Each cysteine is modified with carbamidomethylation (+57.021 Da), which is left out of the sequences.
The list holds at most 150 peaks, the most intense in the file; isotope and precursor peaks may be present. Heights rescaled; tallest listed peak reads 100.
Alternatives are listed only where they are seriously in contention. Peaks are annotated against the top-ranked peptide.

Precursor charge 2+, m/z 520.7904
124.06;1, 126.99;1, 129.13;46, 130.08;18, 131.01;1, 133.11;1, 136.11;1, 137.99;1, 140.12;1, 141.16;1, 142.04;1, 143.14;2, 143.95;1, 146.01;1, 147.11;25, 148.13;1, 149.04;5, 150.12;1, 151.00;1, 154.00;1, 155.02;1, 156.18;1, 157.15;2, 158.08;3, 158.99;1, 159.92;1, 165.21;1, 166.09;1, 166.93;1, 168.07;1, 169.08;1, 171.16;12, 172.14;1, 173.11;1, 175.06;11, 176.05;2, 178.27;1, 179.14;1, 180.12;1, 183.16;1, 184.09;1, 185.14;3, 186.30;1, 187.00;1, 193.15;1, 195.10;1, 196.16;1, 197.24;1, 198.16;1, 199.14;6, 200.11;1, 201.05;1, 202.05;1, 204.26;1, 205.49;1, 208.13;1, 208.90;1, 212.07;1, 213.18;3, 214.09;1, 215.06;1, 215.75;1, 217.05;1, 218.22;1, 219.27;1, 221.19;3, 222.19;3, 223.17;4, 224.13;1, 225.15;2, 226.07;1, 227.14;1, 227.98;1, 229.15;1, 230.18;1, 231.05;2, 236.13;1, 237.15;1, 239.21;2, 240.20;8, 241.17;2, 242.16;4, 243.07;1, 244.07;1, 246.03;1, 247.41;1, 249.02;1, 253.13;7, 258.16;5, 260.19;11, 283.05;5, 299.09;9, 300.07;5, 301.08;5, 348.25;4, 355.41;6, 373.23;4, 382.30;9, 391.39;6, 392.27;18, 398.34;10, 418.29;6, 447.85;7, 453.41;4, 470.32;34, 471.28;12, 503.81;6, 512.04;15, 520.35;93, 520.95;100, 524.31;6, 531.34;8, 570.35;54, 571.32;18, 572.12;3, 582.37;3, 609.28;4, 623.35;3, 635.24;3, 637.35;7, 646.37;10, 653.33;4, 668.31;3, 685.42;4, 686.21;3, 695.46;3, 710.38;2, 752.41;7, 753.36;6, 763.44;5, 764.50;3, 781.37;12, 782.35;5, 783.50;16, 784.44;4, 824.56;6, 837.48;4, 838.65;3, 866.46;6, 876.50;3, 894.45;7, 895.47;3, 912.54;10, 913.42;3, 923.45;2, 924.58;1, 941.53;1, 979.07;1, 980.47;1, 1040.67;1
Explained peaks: y1 147.11 | y2 260.19 | y4 418.29 | y5 531.34 | y6 646.37 | y7 783.50 | y7^2 392.27 | y8 912.54 | b2 258.16 | b5 623.35 | b6 710.38 | b7 781.37 | b7^2 391.39 | b8 894.45 | y1-18 129.13 | y2-18 242.16 | b2-18 240.20 | b7-18 763.44 | b8-18 876.50 | a8 866.46 | precursor-18^2 512.04 | b7 13C 782.35 | y7 13C 784.44 | y8 13C 913.42
Proposed peptide: KEHDLSALK (confidence 99%)
Modified residues: none
Elemental formula: C45H77N13O15
Calculated monoisotopic mass: 1039.5662 Da
Precursor mass error: +0.0 ppm
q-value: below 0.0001
Neutral mass: 1039.566 Da
Residues the ladder does not order: none

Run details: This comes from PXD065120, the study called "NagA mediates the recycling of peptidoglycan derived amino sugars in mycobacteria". The sample is from Mycolicibacterium smegmatis. Conditions of this sample: material: whole cells; medium: Middlebrook 7H9; time: mid-exponential phase (OD600 0.8); genotype: wild type. Proteolysis: trypsin. Run on Orbitrap Fusion. MS2 resolution: low (0.5 m/z tolerance).